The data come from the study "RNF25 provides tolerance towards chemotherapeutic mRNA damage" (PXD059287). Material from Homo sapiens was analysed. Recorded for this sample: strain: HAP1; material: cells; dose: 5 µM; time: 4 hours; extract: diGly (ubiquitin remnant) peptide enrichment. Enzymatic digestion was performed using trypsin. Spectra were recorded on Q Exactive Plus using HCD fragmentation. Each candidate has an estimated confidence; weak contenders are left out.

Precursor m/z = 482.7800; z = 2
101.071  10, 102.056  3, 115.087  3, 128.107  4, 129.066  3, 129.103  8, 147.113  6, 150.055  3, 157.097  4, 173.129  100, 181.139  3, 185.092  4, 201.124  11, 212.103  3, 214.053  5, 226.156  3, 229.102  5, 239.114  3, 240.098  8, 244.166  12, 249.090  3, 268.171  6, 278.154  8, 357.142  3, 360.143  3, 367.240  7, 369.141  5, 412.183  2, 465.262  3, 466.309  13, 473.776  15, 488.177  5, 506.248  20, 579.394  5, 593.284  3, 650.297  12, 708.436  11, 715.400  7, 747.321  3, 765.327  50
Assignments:
181.139  y1 +R[Label:13C(6)]
268.171  y2 +S
367.240  y3 +V
466.309  y4 +V
579.394  y5 +I
708.436  y6 +E
239.114  b2-H2O
240.098  b2-NH3
369.141  b3-NH3
101.071  a1
473.776  precursor-H2O++
102.056  E immonium
Match: QQEIVVSR[Label:13C(6)] (confidence 99%)
Monoisotopic mass: 963.5445 Da | Explained intensity: 23% | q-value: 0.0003 | From protein: Splicing factor 3B subunit 3 (SF3B3, Q15393) | Position in protein: 27-34 | Stretches of unproven order: none